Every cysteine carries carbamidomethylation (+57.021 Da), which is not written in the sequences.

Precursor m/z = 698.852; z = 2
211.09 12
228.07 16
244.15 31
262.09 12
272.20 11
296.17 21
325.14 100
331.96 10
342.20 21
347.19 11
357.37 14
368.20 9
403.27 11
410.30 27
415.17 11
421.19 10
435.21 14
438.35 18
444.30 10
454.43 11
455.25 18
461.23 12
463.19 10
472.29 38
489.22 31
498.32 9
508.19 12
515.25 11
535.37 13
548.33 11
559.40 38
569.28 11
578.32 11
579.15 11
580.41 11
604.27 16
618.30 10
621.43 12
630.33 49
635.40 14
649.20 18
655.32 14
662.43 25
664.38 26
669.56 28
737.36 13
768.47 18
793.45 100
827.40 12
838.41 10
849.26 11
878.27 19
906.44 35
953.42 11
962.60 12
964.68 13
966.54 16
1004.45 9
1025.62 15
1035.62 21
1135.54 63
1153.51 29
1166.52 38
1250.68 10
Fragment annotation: 244.15 y2 +PK | 444.30 y4 +TV | 559.40 y5 +D | 630.33 y6 +A | 793.45 y7 +Y | 906.44 y8 +L | 1035.62 y9 +E | 1166.52 y10 +M | 604.27 b5 | 838.41 b7 +YA | 953.42 b8 +D | 1153.51 b10 +TV | 1250.68 b11 +P | 325.14 y3-H2O | 1135.54 b10-H2O | 463.19 a4
Proposed peptide: MVMELYADTVPK, probability 99%
Formula: C62H101N13O19S2; Calculated monoisotopic mass: 1395.6778 Da; Intensity explained: 44%; Backbone bonds with an ion: 9 of 11; Measured neutral mass: 1395.689 Da; Stretches of unproven order: M1-V2, T9-V10

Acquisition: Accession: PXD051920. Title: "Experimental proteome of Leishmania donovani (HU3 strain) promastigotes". Sample source (organism): Leishmania donovani. Sample details: strain: HU3; material: promastigote cells; time: mid-logarithmic growth phase; medium: RPMI with 10% fetal bovine serum and hemin. The proteins were cleaved with trypsin. Acquisition was done on LTQ Orbitrap Velos. Fragment masses are of low resolution, good to about 0.5 m/z.